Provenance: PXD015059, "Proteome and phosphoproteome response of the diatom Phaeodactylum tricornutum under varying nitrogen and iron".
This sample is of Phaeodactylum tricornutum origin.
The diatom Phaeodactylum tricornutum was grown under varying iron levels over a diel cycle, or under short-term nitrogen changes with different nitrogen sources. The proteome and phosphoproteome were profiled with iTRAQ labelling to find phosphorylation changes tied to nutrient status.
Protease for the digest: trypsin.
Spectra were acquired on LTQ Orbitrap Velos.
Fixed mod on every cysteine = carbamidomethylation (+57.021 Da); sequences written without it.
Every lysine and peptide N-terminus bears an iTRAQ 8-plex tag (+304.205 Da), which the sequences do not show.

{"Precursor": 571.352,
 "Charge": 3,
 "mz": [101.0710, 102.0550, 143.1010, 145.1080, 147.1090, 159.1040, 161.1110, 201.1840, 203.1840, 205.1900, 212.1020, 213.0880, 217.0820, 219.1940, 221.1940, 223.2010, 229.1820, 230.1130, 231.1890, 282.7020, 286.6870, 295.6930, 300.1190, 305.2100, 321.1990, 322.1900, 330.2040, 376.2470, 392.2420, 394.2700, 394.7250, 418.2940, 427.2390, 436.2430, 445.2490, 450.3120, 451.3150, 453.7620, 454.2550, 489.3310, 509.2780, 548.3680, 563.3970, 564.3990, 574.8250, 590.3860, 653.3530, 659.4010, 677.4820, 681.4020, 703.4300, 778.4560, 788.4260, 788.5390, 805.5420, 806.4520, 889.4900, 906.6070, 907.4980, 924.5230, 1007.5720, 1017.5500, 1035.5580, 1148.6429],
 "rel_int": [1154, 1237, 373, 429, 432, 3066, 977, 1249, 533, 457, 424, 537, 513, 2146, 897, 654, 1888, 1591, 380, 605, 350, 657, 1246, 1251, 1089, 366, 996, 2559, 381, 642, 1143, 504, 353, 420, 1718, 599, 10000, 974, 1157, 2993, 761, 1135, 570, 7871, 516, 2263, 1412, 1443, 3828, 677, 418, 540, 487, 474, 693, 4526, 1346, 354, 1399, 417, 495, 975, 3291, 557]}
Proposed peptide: ALTSETQLLK (confidence 0.99)
Mods: only the fixed ones | Intensity explained: 57% | Species: Phaeodactylum tricornutum | Observed mass: 1711.034 Da
Fragment ions:
* 101.0710 = immonium Q
* 102.0550 = immonium E
* 212.1020 = internal TQ-H2O
* 217.0820 = internal SE
* 230.1130 = internal TQ
* 282.7020 = y2^2
* 305.2100 = cleaved tag
* 376.2470 = b1
* 451.3150 = y1
* 489.3310 = b2
* 564.3990 = y2
* 659.4010 = b4-H2O
* 677.4820 = y3
* 778.4560 = a5
* 805.5420 = y4
* 806.4520 = b5
* 889.4900 = b6-H2O
* 907.4980 = b6
* 1017.5500 = b7-H2O
* 1035.5580 = b7
* 1148.6429 = b8